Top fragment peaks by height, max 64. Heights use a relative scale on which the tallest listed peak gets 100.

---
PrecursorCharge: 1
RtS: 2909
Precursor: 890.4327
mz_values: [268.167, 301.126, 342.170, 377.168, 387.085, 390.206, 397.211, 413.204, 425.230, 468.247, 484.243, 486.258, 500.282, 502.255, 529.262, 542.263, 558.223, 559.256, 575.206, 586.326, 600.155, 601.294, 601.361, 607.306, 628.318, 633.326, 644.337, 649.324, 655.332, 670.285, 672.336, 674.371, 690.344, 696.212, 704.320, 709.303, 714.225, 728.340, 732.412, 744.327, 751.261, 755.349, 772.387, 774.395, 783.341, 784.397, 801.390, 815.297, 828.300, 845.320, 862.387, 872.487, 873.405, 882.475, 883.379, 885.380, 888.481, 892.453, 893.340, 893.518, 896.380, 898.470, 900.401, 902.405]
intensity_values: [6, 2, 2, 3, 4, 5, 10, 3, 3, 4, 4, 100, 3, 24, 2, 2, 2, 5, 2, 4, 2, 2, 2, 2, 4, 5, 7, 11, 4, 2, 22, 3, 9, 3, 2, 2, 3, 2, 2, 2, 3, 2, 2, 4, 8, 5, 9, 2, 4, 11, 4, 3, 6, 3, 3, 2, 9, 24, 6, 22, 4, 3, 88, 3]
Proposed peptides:
1. AEGFPGLEA - 99%
Molecular formula: C40H59N9O14; Monoisotopic mass: 889.4181 Da; Mass error: +8.2 ppm; Intensity explained: 36%; Bonds covered: 6 of 8; Protein: Prominin-2 (PROM2, Q8N271); Position in protein: 388-396; Residues the ladder does not order: A1-E2, P5-G6
Explained peaks: 268.167 = PGL internal | 397.211 = PGLE internal | 468.247 = y5-H2O+ | 486.258 = y5+ | 559.256 = b6+ | 633.326 = y6+ | 644.337 = a7+ | 672.336 = b7+ | 690.344 = y7+ | 801.390 = b8+ | 873.405 = precursor-NH3+

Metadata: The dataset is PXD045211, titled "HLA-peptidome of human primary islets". The sample under study is from Homo sapiens. Measurement was carried out with no protease digestion. The data come from timsTOF SCP.